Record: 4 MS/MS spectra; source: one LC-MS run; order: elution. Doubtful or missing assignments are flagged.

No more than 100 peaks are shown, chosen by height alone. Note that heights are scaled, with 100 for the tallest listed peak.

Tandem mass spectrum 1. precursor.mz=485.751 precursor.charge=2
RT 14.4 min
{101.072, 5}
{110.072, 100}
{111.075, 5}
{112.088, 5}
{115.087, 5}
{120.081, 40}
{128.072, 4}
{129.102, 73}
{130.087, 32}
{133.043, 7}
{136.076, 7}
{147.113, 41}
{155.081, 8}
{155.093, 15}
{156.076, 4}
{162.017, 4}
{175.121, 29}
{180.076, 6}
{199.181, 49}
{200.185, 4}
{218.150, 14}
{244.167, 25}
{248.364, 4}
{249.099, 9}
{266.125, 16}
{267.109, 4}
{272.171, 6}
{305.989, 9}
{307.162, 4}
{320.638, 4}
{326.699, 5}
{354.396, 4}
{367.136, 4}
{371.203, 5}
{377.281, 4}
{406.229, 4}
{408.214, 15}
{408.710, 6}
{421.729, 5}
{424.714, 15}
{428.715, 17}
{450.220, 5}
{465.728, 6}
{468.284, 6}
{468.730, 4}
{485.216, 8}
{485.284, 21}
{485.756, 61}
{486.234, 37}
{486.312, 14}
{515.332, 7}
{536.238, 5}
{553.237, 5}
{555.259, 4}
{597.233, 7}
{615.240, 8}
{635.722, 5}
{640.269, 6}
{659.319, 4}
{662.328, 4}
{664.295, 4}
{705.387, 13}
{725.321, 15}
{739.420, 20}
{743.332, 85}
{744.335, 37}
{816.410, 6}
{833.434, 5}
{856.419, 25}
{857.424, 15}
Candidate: HQSAESLAK (good)
Peak assignments:
101.072 → immonium Q
110.072 → immonium H
111.075 → immonium H 13C
129.102 → y1-H2O
130.087 → y1-NH3
147.113 → y1
218.150 → y2
249.099 → b2-NH3
266.125 → b2
320.638 → b6(2+)
408.214 → y8-H2O(2+)
408.710 → y8-NH3(2+)
553.237 → b5
640.269 → b6
816.410 → y8-NH3
833.434 → y8

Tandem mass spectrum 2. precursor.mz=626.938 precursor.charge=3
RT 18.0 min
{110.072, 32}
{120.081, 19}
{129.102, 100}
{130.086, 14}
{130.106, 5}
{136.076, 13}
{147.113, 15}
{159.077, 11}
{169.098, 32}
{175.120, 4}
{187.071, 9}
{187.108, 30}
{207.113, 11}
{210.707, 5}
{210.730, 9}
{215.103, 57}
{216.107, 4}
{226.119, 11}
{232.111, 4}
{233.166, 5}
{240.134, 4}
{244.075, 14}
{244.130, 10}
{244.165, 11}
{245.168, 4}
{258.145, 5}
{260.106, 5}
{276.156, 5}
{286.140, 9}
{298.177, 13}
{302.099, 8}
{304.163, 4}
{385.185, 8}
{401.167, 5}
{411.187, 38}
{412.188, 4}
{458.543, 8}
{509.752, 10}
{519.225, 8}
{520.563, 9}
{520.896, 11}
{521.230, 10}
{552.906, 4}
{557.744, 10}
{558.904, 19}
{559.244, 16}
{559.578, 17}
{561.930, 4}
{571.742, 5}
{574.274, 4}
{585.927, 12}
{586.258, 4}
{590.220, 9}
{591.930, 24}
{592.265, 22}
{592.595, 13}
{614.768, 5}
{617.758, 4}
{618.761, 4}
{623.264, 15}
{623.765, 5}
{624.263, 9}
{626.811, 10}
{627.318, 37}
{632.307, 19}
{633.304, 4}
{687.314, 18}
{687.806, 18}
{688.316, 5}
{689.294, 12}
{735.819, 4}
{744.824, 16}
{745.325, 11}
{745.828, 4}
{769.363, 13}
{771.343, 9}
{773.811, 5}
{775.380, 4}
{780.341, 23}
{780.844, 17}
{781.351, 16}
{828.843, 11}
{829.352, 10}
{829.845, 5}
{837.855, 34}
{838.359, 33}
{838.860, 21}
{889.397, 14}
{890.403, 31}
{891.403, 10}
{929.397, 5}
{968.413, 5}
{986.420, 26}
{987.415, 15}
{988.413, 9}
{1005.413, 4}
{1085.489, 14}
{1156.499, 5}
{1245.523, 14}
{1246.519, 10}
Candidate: unknown

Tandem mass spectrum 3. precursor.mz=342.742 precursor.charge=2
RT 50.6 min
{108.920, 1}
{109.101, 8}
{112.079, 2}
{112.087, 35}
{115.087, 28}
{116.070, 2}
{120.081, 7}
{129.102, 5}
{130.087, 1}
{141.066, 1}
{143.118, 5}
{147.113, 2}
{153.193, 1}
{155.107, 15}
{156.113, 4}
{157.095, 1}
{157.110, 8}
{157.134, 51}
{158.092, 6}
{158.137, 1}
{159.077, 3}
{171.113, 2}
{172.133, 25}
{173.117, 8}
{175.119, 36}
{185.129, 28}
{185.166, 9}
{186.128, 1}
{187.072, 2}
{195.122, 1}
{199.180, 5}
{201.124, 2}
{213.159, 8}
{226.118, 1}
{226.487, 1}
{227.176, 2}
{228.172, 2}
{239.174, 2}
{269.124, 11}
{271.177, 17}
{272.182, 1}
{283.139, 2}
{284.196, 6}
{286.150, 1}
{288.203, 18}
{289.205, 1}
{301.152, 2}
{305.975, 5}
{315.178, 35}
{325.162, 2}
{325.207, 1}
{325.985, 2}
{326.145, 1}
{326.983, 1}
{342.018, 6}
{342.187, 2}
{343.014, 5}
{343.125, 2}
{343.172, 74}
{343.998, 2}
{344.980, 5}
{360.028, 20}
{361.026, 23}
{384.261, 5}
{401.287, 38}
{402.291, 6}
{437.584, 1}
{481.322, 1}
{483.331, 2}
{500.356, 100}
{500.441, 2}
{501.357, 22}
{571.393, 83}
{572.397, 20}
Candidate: none found

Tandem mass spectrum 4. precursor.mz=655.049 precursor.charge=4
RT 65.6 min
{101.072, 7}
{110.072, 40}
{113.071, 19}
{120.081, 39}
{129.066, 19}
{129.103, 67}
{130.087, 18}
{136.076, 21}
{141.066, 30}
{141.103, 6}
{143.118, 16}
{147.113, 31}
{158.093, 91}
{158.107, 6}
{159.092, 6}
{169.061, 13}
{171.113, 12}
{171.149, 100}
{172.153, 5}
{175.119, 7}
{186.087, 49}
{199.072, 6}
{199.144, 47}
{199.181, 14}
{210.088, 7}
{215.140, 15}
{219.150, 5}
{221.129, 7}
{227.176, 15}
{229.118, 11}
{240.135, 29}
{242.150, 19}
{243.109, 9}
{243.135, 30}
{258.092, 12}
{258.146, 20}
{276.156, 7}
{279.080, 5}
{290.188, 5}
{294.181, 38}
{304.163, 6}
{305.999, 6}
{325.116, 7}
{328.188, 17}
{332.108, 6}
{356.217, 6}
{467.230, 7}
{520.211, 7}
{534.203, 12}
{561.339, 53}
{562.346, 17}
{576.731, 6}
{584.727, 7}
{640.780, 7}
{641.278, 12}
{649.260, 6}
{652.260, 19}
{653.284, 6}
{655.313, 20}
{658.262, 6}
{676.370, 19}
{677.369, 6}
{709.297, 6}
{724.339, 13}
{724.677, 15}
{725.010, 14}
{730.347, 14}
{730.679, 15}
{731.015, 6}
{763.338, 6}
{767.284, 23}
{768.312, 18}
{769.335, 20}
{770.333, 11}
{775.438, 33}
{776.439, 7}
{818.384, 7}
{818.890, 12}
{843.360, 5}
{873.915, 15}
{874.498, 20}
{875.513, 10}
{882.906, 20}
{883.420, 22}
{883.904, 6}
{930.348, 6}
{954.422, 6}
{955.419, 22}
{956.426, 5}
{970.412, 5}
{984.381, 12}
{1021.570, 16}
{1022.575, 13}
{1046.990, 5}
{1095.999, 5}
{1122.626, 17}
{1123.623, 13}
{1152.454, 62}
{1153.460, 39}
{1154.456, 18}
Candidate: NAGADPC(+57.02)GEHGEYHTFVVDGPIFK (good)
Peak assignments:
110.072 → immonium H
120.081 → immonium F
129.103 → y1-H2O
130.087 → y1-NH3
136.076 → immonium Y
147.113 → y1
158.093 → a2
169.061 → b2-NH3
186.087 → b2
243.109 → b3
294.181 → y2
561.339 → y5
562.346 → y5 13C
676.370 → y6
677.369 → y6 13C
730.347 → y19(3+)
730.679 → y19(3+) 13C
731.015 → y19(3+) 13C2
775.438 → y7
776.439 → y7 13C
874.498 → y8
1021.570 → y9
1022.575 → y9 13C
1122.626 → y10
1123.623 → y10 13C

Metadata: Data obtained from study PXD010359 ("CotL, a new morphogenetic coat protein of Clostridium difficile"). This one is from Clostridioides difficile 630. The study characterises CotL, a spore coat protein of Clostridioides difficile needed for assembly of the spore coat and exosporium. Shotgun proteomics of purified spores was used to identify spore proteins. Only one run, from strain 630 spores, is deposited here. Spore protein pellets in 8 M urea/100 mM NH4HCO3, sonicated, reduced (TCEP), alkylated (iodoacetamide), digested with Lys-C then trypsin, C18 desalted; nLC-1000 coupled to Q Exactive HF, DDA. Experimental condition: strain: 630; material: spores; extract: total spore proteins, urea 8 M. Proteins were cut into peptides with trypsin. Acquisition: HCD on Q Exactive HF.